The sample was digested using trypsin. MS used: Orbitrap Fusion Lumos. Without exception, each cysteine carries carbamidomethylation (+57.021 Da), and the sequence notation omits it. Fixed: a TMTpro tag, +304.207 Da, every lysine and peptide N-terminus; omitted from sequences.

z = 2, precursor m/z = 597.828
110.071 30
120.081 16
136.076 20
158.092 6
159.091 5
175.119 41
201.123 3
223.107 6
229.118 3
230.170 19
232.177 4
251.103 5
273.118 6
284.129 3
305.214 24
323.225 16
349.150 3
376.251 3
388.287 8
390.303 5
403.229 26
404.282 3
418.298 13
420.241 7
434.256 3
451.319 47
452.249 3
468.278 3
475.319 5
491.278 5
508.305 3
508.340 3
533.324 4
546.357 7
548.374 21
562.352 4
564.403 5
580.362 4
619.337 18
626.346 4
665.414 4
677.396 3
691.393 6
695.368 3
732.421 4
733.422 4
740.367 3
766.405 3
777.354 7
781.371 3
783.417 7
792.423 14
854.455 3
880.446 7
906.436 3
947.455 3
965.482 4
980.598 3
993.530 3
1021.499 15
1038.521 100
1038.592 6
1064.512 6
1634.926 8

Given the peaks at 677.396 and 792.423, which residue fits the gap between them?
The gap amounts to 115.027; the matching residue is aspartate (D) at residue mass 115.027.

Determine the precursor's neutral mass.
Taking the proton mass 1.00728 off the m/z and then multiplying by 2 gives 1193.641 Da.

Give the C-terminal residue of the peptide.
Arginine, i.e. R.

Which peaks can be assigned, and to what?
175.119 y1 +R, 403.229 y3 +LD, 777.354 y7, 418.298 b1 +L, 475.319 b2 +G, 546.357 b3 +A, 677.396 b4 +M, 792.423 b5 +D, 158.092 y1-NH3, 273.118 y2-NH3, 390.303 a1, 305.214 whole tag

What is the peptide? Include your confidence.
LGAMDLDR (secure, 99%)

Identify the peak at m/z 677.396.
At m/z 677.396 the ion is b4, which denotes the first 4 residues (LGAM), charge 1+.

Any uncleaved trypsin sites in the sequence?
None present.